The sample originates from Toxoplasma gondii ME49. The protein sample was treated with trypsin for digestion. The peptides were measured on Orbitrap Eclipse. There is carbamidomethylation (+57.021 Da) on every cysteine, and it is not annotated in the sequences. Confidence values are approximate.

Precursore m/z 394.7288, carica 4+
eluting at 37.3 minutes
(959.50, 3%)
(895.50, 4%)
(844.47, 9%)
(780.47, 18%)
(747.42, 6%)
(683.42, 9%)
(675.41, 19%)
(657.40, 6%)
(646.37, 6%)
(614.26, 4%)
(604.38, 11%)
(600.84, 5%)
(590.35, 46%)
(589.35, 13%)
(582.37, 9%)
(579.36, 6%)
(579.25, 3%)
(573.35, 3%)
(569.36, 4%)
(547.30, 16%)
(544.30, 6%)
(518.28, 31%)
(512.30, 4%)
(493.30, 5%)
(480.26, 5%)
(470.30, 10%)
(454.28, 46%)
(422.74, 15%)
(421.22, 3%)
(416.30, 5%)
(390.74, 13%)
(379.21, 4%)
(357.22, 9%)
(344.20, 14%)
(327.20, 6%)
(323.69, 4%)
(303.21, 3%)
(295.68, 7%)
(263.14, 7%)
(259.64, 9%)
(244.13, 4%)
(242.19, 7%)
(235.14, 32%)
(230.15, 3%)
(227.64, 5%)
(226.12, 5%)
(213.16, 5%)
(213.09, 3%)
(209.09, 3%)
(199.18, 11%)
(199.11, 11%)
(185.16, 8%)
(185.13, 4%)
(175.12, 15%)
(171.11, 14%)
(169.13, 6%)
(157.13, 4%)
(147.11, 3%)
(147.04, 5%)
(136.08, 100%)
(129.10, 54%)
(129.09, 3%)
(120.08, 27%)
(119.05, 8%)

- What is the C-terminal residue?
  The residue is arginine (R).

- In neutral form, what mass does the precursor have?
  (m/z − 1.00728) × 4 = 1574.886 Da.

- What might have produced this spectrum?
  YVLLKDPTKPVM[Oxidation]R, 0.99

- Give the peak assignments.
  136.08  Imm-Y
175.12  y1
227.64  y4-CH4SO++
235.14  a2
259.64  y4++
263.14  b2
323.69  y5++
327.20  int(PTK)
390.74  y7-CH4SO++
421.22  y3
422.74  y7++
454.28  y4-CH4SO
470.30  int(LLKD)
480.26  y8++
512.30  y9-CH4SO++
518.28  y4
544.30  y9++
582.37  y5-CH4SO
600.84  y10++
646.37  y5
657.40  y11++
683.42  y6-CH4SO
747.42  y6
780.47  y7-CH4SO
844.47  y7
895.50  y8-CH4SO
959.50  y8

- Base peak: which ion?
  m/z 136.08 is Imm-Y: the immonium ion of tyrosine.

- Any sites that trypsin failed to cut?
  Count: 1. Location: after K5.

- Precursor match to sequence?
  theoretical_mz=394.7286; error=+0.4 ppm.